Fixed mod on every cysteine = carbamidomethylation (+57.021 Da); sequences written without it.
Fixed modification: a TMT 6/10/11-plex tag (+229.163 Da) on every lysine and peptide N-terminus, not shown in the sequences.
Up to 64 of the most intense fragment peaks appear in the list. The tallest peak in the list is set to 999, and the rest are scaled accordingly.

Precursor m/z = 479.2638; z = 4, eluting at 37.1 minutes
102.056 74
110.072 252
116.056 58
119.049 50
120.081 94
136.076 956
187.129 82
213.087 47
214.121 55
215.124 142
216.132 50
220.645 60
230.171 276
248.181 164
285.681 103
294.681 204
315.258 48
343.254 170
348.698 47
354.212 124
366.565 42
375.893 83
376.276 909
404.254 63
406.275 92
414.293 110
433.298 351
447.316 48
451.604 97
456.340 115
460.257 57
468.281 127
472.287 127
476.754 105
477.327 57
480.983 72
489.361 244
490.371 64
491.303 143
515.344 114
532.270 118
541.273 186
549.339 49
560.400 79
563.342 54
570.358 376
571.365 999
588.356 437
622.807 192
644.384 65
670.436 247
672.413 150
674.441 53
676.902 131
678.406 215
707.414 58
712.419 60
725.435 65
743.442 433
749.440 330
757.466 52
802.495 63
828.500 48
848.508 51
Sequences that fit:
  ILDVYENMHHGK | 99%
PTMs: only the fixed ones
Share of listed intensity explained: 53%
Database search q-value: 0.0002
Neutral mass: 1913.026 Da
Order not fixed by the main ion series: N7-M8
Annotation:
102.056 74 E immonium
110.072 252 H immonium
116.056 58 unknown
119.049 50 unknown
120.081 94 unknown
136.076 956 Y immonium
187.129 82 unknown
213.087 47 unknown
214.121 55 unknown
215.124 142 unknown
216.132 50 unknown
220.645 60 unknown
230.171 276 intact tag
248.181 164 unknown
285.681 103 y(3)^2+
294.681 204 unknown
315.258 48 a(1)
343.254 170 b(1)
348.698 47 unknown
354.212 124 y(4)^2+
366.565 42 unknown
375.893 83 unknown
376.276 909 y(1)
404.254 63 unknown
406.275 92 unknown
414.293 110 unknown
433.298 351 y(2)
447.316 48 unknown
451.604 97 unknown
456.340 115 b(2)
460.257 57 unknown
468.281 127 unknown
472.287 127 unknown
476.754 105 y(6)^2+
477.327 57 unknown
480.983 72 unknown
489.361 244 unknown
490.371 64 unknown
491.303 143 unknown
515.344 114 unknown
532.270 118 y(7)-H2O^2+
541.273 186 y(7)^2+
549.339 49 unknown
560.400 79 unknown
563.342 54 unknown
570.358 376 y(3)
571.365 999 b(3)
588.356 437 unknown
622.807 192 y(8)^2+
644.384 65 unknown
670.436 247 b(4)
672.413 150 unknown
674.441 53 unknown
676.902 131 unknown
678.406 215 unknown
707.414 58 y(4)
712.419 60 unknown
725.435 65 unknown
743.442 433 unknown
749.440 330 unknown
757.466 52 unknown
802.495 63 unknown
828.500 48 unknown
848.508 51 unknown

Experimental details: Sample organism: Rattus norvegicus. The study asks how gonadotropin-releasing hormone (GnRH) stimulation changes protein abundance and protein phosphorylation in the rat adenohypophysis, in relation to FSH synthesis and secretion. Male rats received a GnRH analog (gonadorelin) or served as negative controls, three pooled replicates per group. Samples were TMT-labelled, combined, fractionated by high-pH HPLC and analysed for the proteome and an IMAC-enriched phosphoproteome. Conditions of this sample: material: adenohypophysis; multiplexed conditions: negative control and GnRH (gonadorelin) treated. Enzymatic digestion was performed using trypsin. MS2 spectra: HCD, acquired on Q Exactive HF.